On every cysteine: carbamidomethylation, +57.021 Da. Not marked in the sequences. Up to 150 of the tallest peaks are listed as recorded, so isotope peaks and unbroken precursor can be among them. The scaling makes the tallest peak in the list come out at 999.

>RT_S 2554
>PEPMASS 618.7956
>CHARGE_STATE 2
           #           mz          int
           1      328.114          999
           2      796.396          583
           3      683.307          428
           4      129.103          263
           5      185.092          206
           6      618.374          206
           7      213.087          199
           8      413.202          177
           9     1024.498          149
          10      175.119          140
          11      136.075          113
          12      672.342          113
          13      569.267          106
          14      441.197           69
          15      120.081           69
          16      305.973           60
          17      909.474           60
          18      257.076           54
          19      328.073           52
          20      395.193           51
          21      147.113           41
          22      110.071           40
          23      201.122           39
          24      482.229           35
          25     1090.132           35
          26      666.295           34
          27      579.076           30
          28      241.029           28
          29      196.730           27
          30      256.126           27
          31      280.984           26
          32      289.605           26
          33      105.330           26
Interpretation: [Delta:H(2)C(2)]-ADDIINSSGYR [fairly high, 85%]; else something else [very low, 15%]
Calculated monoisotopic mass: 1235.5782 Da; Explained intensity: 72%; Protein's organism: Homo sapiens; Observed mass: 1235.577 Da
What each peak is:
175.119	y1
482.229	y4
569.267	y5
683.307	y6
796.396	y7
909.474	y8
1024.498	y9
213.087	b2
328.114	b3
441.197	b4
185.092	a2
413.202	a4
136.075	immonium Y

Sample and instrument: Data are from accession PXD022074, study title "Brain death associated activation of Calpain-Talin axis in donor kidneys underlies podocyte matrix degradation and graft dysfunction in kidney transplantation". Organism: Homo sapiens. Recorded for this sample: run type: fraction series; material: kidney cortex biopsy, pooled; fraction: gel slice 12. Protein digestion was performed with trypsin. The instrument used was Q Exactive HF.